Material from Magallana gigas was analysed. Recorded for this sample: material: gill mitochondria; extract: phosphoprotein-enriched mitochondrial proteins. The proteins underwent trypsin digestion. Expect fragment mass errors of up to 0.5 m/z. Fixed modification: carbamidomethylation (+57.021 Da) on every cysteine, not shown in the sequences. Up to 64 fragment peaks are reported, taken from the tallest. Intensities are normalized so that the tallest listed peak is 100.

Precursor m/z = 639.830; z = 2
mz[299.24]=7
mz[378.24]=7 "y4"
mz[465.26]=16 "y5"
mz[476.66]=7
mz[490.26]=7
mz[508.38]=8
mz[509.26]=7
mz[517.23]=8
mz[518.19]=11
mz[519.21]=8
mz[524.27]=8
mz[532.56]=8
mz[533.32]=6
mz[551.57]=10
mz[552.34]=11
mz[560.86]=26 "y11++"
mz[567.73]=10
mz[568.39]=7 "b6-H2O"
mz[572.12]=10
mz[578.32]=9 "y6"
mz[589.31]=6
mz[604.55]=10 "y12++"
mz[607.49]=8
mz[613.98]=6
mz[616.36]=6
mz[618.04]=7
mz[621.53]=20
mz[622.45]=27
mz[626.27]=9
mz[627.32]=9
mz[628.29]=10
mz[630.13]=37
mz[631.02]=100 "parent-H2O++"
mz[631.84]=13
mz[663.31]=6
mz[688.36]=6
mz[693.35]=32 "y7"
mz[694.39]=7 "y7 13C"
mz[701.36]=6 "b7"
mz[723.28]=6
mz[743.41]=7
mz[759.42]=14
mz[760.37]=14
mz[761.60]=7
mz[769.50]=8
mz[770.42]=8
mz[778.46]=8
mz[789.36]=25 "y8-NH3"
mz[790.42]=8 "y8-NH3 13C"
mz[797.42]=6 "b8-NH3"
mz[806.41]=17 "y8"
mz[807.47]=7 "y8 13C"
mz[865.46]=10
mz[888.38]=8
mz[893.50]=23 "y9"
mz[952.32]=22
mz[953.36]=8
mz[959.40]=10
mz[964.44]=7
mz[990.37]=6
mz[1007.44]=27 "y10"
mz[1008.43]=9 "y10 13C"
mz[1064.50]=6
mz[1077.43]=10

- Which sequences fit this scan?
  ASINSLDLSGSSK (firm)

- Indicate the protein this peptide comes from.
  Uncharacterized protein (A0A8W8MXU6), residues 415 to 427 (not unique: other genes encoding it, 4).